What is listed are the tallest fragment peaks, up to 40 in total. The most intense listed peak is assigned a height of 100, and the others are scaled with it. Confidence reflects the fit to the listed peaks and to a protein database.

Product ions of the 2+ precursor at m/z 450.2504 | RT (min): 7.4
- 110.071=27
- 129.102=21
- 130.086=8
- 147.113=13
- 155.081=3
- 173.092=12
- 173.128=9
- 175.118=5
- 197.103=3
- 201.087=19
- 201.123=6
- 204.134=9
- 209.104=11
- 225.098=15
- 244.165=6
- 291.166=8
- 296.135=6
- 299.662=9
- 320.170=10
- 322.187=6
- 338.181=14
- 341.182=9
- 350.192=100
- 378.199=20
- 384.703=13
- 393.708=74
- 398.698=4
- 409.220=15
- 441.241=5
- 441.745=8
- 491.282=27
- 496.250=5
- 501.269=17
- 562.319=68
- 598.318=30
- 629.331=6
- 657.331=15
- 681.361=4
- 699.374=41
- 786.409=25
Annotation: [(350.19, "y7 2+"), (393.71, "y8 2+"), (562.32, "y6"), (699.37, "y7"), (110.07, "immonium H"), (491.28, "y5"), (786.41, "y8"), (129.10, "y1-H2O"), (378.20, "y4"), (409.22, "b4"), (225.10, "internal-SH"), (338.18, "b3"), (147.11, "y1"), (384.70, "y8-H2O 2+"), (209.10, "internal-HA"), (320.17, "b3-H2O"), (204.13, "y2"), (173.13, "a2"), (130.09, "y1-NH3"), (291.17, "y3"), (296.14, "internal-SHA"), (201.12, "b2"), (322.19, "internal-HAI"), (441.24, "prec-H2O 2+"), (681.36, "y7-H2O"), (197.10, "internal-SH-CO")]
Peptide matches:
1) ISHAISSGK (confidence 0.99)
PTMs: none
Formula: C38H66N12O13
Precursor mass error: -1.1 ppm
Explained intensity: 79%
From protein: Uncharacterized protein (Amuc_1910, B2UNK8)
Observed mass: 898.486 Da
Residues the ladder does not order: none

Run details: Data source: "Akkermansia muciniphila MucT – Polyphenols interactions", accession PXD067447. Sampled organism(s): Akkermansia muciniphila ATCC BAA-835. Sample conditions: strain: MucT (ATCC BAA-835); material: cells; medium: basal medium; treatment: vehicle control; time: 21 h. Protease: trypsin. Acquisition: HCD on Orbitrap Exploris 480.